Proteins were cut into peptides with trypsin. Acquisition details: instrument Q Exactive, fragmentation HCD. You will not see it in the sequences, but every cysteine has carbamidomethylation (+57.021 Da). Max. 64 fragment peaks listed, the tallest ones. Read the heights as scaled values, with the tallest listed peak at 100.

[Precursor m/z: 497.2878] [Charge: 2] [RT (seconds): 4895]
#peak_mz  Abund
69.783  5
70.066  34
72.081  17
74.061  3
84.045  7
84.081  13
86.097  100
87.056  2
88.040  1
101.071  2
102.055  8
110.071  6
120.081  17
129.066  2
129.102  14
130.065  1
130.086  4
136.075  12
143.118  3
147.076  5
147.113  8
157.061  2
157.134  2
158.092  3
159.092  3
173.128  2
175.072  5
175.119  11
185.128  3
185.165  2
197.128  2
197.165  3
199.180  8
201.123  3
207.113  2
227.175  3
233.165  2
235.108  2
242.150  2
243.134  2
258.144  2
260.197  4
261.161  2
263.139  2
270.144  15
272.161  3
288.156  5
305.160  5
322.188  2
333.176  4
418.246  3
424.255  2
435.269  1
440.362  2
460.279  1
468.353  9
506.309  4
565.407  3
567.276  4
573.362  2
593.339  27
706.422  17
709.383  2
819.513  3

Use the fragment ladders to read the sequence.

The precursor's neutral mass is 992.561 Da, given m/z 497.2878 and charge 2+.

y series from the C-terminal end, starting value H2O + H+ (19.018):
y1 175.119: +156.101 = R
y2 322.188: +147.069 = F
y3 435.269: +113.081 = L/I
y4 506.309: +71.040 = A
y5 593.339: +87.030 = S
y6 706.422: +113.083 = L/I
y7 819.513: +113.091 = L/I
Last y ion to MH+: 174.06 = a mass that would fit S + S

Here is the b series, read from the N-terminus and starting from a proton (1.007):
b2 175.072: +174.065 = a mass that would fit S + S
b3 288.156: +113.084 = L/I

These steps get as far as [gap 174.065]LLSALFR, leaving the gaps open. Leu and Ile weigh the same, so both are written L.

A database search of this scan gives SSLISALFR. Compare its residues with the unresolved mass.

174.065 = SS (calculated 174.064)
The whole peptide comes to 992.565 Da, against 992.561 measured.

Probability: 99%
Identified fragments:
y(1): 175.119
y(2): 322.188
y(3): 435.269
y(4): 506.309
y(5): 593.339
y(6): 706.422
y(7): 819.513
b(2): 175.072
b(3): 288.156
y(1)-NH3: 158.092
y(2)-NH3: 305.160
y(3)-NH3: 418.246
b(2)-H2O: 157.061
b(3)-H2O: 270.144
a(2): 147.076
int AL-CO: 157.134
int SL-CO: 173.128
int AL: 185.128
int LI-CO: 199.180
int SL: 201.123
int LI: 227.175
int LF-CO: 233.165
int LF: 261.161
int ISA: 272.161
L/I immonium: 86.097
F immonium: 120.081